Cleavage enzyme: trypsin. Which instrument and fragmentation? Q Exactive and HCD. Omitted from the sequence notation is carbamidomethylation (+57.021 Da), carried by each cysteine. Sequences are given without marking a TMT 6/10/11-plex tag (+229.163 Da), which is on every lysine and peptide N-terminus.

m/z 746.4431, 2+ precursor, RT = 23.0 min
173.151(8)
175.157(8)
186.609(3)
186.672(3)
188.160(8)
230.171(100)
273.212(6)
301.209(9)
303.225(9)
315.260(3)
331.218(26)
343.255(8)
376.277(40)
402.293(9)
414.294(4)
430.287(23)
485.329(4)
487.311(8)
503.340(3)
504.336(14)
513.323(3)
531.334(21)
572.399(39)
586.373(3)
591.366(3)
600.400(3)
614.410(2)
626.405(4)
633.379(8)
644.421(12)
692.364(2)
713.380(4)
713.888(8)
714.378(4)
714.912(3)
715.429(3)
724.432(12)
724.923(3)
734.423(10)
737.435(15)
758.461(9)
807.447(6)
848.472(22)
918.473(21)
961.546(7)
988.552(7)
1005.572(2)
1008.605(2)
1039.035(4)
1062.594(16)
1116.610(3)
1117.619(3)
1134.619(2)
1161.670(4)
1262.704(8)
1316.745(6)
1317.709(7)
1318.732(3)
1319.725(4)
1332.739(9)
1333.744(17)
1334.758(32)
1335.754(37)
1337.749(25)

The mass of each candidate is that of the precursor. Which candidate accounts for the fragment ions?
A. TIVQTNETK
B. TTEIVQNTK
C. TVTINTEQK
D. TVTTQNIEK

C

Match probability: 0.99
Peak labels:
* 230.171 = tag ion
* 303.225 = a1
* 331.218 = b1
* 376.277 = y1
* 402.293 = a2
* 430.287 = b2
* 487.311 = y2-NH3
* 503.340 = a3
* 504.336 = y2
* 513.323 = b3-H2O
* 531.334 = b3
* 626.405 = b4-H2O
* 633.379 = y3
* 644.421 = b4
* 734.423 = y4
* 737.435 = prec-H2O++
* 758.461 = b5
* 848.472 = y5
* 961.546 = y6
* 988.552 = b7
* 1062.594 = y7
* 1116.610 = b8
* 1117.619 = b8 M+1
* 1161.670 = y8